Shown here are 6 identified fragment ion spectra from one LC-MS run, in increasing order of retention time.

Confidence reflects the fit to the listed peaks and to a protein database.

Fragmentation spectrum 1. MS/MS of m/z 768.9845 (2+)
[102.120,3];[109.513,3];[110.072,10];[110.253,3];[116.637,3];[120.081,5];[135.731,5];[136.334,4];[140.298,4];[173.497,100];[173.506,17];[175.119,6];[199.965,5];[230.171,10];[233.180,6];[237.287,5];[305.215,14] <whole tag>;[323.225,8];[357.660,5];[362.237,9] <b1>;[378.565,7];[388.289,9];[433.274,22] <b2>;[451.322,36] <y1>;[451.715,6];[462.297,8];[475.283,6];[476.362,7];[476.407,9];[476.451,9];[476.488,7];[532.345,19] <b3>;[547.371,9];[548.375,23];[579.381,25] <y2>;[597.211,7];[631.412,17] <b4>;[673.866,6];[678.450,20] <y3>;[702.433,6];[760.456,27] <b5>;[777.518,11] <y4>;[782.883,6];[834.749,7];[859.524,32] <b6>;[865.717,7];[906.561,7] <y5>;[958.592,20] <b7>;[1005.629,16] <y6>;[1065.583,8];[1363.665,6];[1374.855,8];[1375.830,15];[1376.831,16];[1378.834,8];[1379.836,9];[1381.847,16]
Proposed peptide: [TMTpro]-GAVVEVVQK[TMTpro]
Reliability: 0.99
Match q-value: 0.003

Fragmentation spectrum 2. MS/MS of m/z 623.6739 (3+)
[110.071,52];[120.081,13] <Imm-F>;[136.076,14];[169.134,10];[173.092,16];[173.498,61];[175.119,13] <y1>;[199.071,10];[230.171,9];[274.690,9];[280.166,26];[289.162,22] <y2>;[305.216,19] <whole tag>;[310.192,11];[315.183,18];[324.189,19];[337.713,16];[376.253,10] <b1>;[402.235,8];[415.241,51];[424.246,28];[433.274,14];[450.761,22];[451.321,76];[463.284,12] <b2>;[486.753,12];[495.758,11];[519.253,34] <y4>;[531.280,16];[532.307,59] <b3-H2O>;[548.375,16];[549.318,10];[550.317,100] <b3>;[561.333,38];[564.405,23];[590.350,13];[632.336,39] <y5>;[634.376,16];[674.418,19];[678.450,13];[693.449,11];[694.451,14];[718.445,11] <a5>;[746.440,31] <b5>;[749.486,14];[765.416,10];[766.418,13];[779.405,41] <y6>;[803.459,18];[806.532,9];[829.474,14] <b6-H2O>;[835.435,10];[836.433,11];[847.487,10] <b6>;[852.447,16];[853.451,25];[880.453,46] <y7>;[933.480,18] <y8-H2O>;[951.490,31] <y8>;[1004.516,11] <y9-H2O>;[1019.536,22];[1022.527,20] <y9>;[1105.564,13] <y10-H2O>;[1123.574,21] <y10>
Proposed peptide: [TMTpro]-ASSPVTAATFITENR
Reliability: 0.99
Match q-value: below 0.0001
Likely also present: [TMTpro]-QQIESEVANLK[TMTpro] [z=3] - y1 451.321, b2 561.333, y2 564.405, b3 674.418, y3 678.450, y4 749.486, b4 803.459, b6 1019.536

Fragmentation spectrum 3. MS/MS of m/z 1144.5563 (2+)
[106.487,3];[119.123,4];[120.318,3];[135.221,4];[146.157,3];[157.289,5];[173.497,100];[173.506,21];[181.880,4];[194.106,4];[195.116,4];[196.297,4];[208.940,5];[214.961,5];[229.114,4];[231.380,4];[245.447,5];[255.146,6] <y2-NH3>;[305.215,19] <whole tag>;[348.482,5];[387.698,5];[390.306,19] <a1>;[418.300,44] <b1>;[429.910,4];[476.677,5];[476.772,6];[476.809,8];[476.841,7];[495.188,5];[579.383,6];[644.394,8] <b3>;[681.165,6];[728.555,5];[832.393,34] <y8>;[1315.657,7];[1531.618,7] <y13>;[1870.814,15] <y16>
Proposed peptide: [TMTpro]-LPEIEEYYDGNTSSNPR
Reliability: 0.90
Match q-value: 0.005

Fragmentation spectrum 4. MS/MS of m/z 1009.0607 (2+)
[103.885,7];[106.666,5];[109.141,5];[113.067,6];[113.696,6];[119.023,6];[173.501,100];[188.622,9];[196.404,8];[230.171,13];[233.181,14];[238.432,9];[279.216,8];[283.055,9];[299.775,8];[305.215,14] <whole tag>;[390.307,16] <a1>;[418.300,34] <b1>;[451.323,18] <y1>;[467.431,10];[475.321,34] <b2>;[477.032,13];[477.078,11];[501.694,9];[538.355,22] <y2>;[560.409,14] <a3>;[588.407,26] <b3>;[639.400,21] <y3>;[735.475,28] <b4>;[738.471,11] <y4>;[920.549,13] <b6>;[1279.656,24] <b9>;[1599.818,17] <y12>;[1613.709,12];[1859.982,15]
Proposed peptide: [TMTpro]-IGIFGQDEDVTSK[TMTpro]
Reliability: 0.99
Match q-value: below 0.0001

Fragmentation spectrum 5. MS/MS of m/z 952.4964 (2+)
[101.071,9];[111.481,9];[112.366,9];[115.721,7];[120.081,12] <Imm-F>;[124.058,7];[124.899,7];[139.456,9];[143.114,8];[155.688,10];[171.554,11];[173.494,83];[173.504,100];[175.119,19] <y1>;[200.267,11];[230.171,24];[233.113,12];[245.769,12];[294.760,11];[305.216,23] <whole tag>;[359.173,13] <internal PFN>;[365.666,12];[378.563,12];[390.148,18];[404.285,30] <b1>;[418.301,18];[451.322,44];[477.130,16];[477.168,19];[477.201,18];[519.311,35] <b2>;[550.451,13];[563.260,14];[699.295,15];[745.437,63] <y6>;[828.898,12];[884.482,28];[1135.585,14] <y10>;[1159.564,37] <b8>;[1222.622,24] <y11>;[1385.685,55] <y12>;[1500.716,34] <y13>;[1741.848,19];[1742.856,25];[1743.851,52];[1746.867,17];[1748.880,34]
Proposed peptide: [TMTpro]-VDYSGGFEPFNVLR
Reliability: 0.90
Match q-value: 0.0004

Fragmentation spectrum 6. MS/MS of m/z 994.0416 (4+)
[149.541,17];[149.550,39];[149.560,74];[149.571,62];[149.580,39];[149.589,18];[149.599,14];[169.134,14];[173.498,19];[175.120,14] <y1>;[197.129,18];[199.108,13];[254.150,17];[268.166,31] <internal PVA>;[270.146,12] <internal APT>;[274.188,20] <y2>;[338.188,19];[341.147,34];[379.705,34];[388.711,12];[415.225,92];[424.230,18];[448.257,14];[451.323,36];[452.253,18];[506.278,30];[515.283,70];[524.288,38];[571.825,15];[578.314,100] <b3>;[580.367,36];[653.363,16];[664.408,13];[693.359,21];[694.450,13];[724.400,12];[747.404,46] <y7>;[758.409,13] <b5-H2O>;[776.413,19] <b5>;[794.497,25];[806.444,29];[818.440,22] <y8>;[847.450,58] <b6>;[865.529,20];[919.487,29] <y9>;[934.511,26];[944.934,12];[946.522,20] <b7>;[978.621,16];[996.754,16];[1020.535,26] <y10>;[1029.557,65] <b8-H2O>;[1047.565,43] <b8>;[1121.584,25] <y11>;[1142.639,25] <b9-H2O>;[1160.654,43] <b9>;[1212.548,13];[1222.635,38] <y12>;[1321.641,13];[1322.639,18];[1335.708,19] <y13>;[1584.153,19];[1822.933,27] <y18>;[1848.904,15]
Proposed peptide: [TMTpro]-DSAPTAVTIPVAPTVVNAAAPSTTTLTTTTAGTVSEVR
Reliability: 0.90
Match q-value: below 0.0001
Likely also present: [TMTpro]-EQMIQGQDSPEPDQLLATLEK[TMTpro] [z=3] - y1 451.323, y2 580.367, b3 693.359, y4 794.497, b4 806.444, y5 865.529, y6 978.621, b9 1321.641

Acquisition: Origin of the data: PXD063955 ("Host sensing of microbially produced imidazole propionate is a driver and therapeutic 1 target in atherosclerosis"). Taxon: Mus musculus. enzyme=trypsin. Fragmentation by HCD; spectra measured on Orbitrap Fusion.